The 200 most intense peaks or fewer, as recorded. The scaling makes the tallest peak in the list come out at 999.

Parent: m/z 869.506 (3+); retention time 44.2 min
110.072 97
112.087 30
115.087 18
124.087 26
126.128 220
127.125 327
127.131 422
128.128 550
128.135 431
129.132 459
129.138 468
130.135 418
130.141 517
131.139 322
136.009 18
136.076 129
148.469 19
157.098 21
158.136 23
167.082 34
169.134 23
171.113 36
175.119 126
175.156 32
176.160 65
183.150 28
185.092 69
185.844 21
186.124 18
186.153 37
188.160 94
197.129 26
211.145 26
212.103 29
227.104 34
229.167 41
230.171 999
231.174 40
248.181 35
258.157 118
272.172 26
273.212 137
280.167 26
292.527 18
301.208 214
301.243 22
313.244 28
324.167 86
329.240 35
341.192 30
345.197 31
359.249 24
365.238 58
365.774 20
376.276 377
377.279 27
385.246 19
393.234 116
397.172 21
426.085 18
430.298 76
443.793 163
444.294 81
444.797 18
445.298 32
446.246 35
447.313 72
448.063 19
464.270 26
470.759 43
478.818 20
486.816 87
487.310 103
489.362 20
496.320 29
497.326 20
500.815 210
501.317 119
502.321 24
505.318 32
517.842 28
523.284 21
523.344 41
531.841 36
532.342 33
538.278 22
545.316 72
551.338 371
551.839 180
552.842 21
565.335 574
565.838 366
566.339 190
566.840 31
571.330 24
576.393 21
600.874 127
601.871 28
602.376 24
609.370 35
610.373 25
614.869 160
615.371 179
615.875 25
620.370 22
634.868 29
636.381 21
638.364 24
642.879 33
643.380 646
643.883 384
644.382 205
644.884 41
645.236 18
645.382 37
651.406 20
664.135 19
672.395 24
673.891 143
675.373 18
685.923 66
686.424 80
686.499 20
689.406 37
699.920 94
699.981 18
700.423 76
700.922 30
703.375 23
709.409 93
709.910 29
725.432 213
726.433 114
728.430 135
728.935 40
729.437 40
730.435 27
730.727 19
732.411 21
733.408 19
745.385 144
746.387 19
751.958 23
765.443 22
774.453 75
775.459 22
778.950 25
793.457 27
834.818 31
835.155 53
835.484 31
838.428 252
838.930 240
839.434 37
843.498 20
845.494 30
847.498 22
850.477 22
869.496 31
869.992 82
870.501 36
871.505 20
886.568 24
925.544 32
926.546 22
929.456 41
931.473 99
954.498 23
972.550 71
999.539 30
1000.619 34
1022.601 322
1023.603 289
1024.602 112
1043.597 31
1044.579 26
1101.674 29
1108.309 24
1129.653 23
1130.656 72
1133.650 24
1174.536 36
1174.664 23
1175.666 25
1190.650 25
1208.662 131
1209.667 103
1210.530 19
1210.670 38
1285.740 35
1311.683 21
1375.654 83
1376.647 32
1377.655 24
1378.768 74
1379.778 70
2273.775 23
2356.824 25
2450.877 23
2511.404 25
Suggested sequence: [TMT6plex]-VK[TMT6plex]AENEVGIGEPSLPSRPVVA [0.99]
Mods: a TMT 6/10/11-plex tag on the N-terminus and a TMT 6/10/11-plex tag on K2
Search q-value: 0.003
Peptide ends: one end was not made by the enzyme
Stretches of unproven order: A3-E4, S13-L14, P15-R17, P18-A21
Fragment ions: 112.087 imm(R-NH3) | 126.128 reporter | 127.125 reporter | 127.131 reporter | 128.128 reporter | 128.135 reporter | 129.132 reporter | 129.138 reporter | 130.135 reporter | 130.141 reporter | 131.139 reporter | 171.113 y2-H2O | 230.171 intact tag | 231.174 intact tag M+1 | 301.243 a1 | 329.240 b1 | 341.192 internal PSR | 385.246 y4 | 443.793 b4(2+) | 444.294 b4(2+) M+1 | 444.797 b4(2+) M+2 | 500.815 b5(2+) | 501.317 b5(2+) M+1 | 565.335 b6(2+) | 565.838 b6(2+) M+1 | 566.339 b6(2+) M+2 | 566.840 b6(2+) M+3 | 614.869 b7(2+) | 615.371 b7(2+) M+1 | 615.875 b7(2+) M+2 | 634.868 b8-NH3(2+) | 636.381 internal PSRPVV | 638.364 internal PSLPSR | 643.380 b8(2+) | 643.883 b8(2+) M+1 | 644.382 b8(2+) M+2 | 644.884 b8(2+) M+3 | 686.499 b2 | 699.920 b9(2+) | 700.423 b9(2+) M+1 | 700.922 b9(2+) M+2 | 725.432 y7 | 726.433 y7 M+1 | 728.430 b10(2+) | 728.935 b10(2+) M+1 | 729.437 b10(2+) M+2 | 869.496 p(3+) | 886.568 b4 | 925.544 y9 | 926.546 y9 M+1 | 1000.619 b5 | 1022.601 y10 | 1023.603 y10 M+1 | 1024.602 y10 M+2 | 1101.674 a6 | 1129.653 b6 | 1190.650 y12-H2O | 1208.662 y12 | 1209.667 y12 M+1 | 1210.670 y12 M+2 | 1285.740 b8 | 1378.768 y14 | 1379.778 y14 M+1

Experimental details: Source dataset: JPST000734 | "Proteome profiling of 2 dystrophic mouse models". Organism: Mus musculus. Experimental condition: strain: C57BL/6 background; material: tibialis anterior muscle; health: mixed: healthy and Duchenne muscular dystrophy models; time: 16 weeks of age; multiplexed genotypes: wild type, mdx, mdx52 (3 mice each); fraction: IEF fraction 71. Digestion protease: trypsin. Recorded with HCD fragmentation (instrument: Q Exactive).